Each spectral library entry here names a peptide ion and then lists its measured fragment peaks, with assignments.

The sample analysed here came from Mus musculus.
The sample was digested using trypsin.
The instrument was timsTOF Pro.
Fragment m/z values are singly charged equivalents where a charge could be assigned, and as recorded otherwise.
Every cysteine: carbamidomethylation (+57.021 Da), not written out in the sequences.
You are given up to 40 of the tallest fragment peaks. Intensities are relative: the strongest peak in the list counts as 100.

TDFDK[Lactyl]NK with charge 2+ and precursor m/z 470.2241
217.08|2 b2
261.16|2 y2
364.15|3 b3
419.70|2 y6 2+
461.17|1 b4-H2O
461.27|8 y3
479.18|3 b4
559.27|2 y4-NH3
576.30|26 y4
578.25|2 internal DFDK[Lactyl]
661.28|1 b5-H2O
679.29|2 b5
688.33|2
706.35|3
723.37|100 y5
776.32|1
794.33|3
820.38|3 y6-H2O
838.39|32 y6
904.41|4
921.43|16
939.44|74 parent
Confidence in the match: 90%

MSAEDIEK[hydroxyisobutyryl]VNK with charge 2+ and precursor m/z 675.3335
231.10|1
360.22|2 y3
419.16|1 b4
433.20|3
516.23|1
534.25|7
542.35|1
567.30|2
570.35|6
574.36|4 y4
609.81|2 y10 2+
647.27|2 b6
647.33|8
668.31|1
687.30|2
689.31|2
703.40|6 y5
705.30|1
800.38|1
801.39|2
816.48|5 y6
818.40|2
849.45|1
861.47|9
931.51|8 y7
990.51|2
991.44|1
1060.55|4 y8
1089.51|1 b9
1121.55|5
1131.59|9 y9
1200.61|1 y10-H2O
1218.62|3 y10
1245.72|5
1315.62|3
1332.63|15
1349.65|100 parent
Confidence in the match: 90%

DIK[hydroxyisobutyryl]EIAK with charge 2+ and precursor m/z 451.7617
201.12|4 a2
218.15|2 y2
229.12|1 b2
328.70|1 y5-H2O 2+
331.24|3 y3
344.18|1 internal K[hydroxyisobutyryl]E
408.75|1
443.25|4 b3
457.26|4 internal IK[hydroxyisobutyryl]E
460.28|14 y4
528.30|1 internal K[hydroxyisobutyryl]EIA
555.29|2
572.29|5 b4
580.33|1
656.40|14 y5-H2O
674.41|100 y5
685.38|3 b5
756.42|1 b6
780.47|1
787.49|8 y6
797.47|20
867.48|2
902.52|9 parent
Confidence in the match: 90%